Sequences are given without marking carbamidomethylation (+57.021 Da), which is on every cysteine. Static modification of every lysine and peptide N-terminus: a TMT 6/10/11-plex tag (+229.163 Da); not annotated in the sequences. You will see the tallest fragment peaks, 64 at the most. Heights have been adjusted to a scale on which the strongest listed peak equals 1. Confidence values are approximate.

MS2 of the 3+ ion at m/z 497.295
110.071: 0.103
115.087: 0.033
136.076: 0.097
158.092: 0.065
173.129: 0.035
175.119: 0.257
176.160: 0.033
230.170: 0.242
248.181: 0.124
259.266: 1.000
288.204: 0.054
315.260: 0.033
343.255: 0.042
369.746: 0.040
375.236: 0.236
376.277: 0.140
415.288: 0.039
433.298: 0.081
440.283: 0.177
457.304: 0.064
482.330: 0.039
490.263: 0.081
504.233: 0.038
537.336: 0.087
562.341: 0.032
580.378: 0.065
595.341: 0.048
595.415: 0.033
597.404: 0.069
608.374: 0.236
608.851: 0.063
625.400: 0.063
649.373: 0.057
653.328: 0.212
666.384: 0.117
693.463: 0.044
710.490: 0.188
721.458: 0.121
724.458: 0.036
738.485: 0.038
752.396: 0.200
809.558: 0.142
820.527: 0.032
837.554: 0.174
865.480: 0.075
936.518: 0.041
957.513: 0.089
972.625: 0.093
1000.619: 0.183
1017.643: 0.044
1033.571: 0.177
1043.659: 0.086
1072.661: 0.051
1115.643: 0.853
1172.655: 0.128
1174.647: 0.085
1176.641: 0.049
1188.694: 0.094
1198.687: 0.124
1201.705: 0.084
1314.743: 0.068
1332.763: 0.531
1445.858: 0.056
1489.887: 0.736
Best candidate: ARPAIVYDTVR 99%
Formula: C64[13C]4H113N18[15N]O18 | Monoisotopic mass: 1488.8616 Da | Matched intensity: 53% | Bonds covered: 10 of 10 | Taxon: Bacillus subtilis | Cleavage: one end was not made by the enzyme | Order taken from the database: none
Peaks accounted for: 1115.643 -> b8; 175.119 -> y1; 230.170 -> tag ion; 608.374 -> b4-NH3; 375.236 -> y3; 653.328 -> y5; 752.396 -> y6; 710.490 -> a5; 1000.619 -> b7; 1033.571 -> y9; 440.283 -> b2-NH3; 837.554 -> b6; 809.558 -> a6; 1172.655 -> y10-NH3; 1198.687 -> b9-H2O; 721.458 -> b5-NH3; 136.076 -> Imm-Y; 972.625 -> a7; 537.336 -> b3-NH3; 490.263 -> y4; 865.480 -> y7; 597.404 -> a4; 158.092 -> y1-NH3; 608.851 -> b9^2+; 625.400 -> b4; 649.373 -> b10-H2O^2+; 595.341 -> y10^2+; 936.518 -> y8; 369.746 -> b5^2+; 738.485 -> b5; 820.527 -> b6-NH3

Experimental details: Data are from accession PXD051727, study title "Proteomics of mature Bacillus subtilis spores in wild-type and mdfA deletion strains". In terms of species, the sample is from Bacillus subtilis PY79. Experimental condition: strain: PY79; material: mature spores; extract: high pH reversed-phase peptide fraction; fraction: 4. Proteins were cut into peptides with trypsin. Data acquired on Orbitrap Fusion.